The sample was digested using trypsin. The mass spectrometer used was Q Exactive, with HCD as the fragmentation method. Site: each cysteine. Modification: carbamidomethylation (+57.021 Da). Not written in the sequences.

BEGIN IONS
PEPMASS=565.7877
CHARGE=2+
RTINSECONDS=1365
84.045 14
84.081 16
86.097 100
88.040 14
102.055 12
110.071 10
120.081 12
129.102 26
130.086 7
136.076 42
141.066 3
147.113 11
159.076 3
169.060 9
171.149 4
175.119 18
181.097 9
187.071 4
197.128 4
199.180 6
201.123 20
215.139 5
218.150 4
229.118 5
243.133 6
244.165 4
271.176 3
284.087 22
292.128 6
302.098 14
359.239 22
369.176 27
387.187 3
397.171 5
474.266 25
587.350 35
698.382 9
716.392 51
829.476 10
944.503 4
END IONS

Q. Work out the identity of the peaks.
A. [(84.05, "imm(E-H2O)"), (86.10, "imm(L/I)"), (88.04, "imm(D)"), (102.06, "a1"), (159.08, "a2"), (169.06, "b2-H2O"), (175.12, "y1"), (187.07, "b2"), (201.12, "internal DI-CO"), (215.14, "internal IE-CO"), (229.12, "internal DI"), (243.13, "internal IE"), (271.18, "y2-NH3"), (284.09, "b3-H2O"), (302.10, "b3"), (359.24, "y3"), (397.17, "b4-H2O"), (474.27, "y4"), (587.35, "y5"), (698.38, "y6-H2O"), (716.39, "y6"), (829.48, "y7"), (944.50, "y8")]

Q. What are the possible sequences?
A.
1. EGDIEIDALR (99%)

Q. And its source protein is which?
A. Type 2 DNA topoisomerase 6 subunit A (top6A, O27089, Methanothermobacter thermautotrophicus), residues 148 to 157.

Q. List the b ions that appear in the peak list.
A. b2 and b3.

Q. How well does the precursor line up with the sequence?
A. The computed m/z is 565.7880; the error is therefore -0.6 ppm.